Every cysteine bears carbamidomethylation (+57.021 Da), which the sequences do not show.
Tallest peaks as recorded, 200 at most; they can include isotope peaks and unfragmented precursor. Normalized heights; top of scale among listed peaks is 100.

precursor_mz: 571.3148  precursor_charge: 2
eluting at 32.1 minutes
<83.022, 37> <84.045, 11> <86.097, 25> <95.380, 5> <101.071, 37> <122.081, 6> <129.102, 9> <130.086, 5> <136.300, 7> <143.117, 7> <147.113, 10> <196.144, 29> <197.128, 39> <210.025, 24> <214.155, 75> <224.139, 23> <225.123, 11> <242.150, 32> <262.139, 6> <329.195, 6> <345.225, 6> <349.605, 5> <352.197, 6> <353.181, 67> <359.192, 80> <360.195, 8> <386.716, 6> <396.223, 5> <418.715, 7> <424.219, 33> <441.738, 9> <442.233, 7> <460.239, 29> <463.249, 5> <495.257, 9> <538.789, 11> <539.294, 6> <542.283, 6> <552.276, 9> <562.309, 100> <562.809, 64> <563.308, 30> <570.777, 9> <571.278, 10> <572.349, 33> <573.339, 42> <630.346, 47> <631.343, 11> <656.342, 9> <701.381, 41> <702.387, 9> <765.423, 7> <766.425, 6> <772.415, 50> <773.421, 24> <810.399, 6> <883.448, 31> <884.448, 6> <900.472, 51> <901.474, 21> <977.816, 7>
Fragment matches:
| m/z | ion |
|---|---|
| 147.113 | y1+ +K |
| 262.139 | y2+ +D |
| 359.192 | y3+ +P |
| 460.239 | y4+ +T |
| 630.346 | y6+ +GL |
| 701.381 | y7+ +A |
| 772.415 | y8+ +A |
| 386.716 | y8++ |
| 900.472 | y9+ +Q |
| 242.150 | b2+ +QI |
| 129.102 | y1-H2O+ |
| 130.086 | y1-NH3+ |
| 442.233 | y4-H2O+ |
| 883.448 | y9-NH3+ |
| 441.738 | y9-H2O++ |
| 224.139 | b2-H2O+ |
| 225.123 | b2-NH3+ |
| 352.197 | b3-H2O+ |
| 353.181 | b3-NH3+ |
| 424.219 | b4-NH3+ |
| 495.257 | b5-NH3+ |
| 552.276 | b6-NH3+ |
| 765.423 | b8-H2O+ |
| 101.071 | a1+ |
| 214.155 | a2+ |
| 562.309 | precursor-H2O++ |
| 84.045 | imm Q-NH3 |
| 86.097 | imm L/I |
| 360.195 | y3+ iso1 |
| 562.809 | precursor-H2O++ iso1 |
| 563.308 | precursor-H2O++ iso2 |
| 702.387 | y7+ iso1 |
| 766.425 | b8-H2O+ iso1 |
| 773.421 | y8+ iso1 |
| 884.448 | y9-NH3+ iso1 |
| 901.474 | y9+ iso1 |
Potential peptides:
- QIQAAGLTPDK	0.99
Modified residues: none
Molecular formula: C49H84N14O17
Theoretical neutral mass: 1140.6139 Da
Precursor error: +1.0 ppm
Matched intensity: 75%
Bonds covered: 8 of 10
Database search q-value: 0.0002
Species: Synechocystis sp.
Measured neutral mass: 1140.615 Da
Order not fixed by the main ion series: Q1-I2, G6-L7

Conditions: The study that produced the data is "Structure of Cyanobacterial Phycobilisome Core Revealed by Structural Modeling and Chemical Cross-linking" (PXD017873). Organism of origin: Synechocystis sp. PCC 6803 substr. GT-S. Sample details: treatment: BS3 chemical cross-linking. Proteolysis was carried out with trypsin. The measurements were made on Q Exactive HF.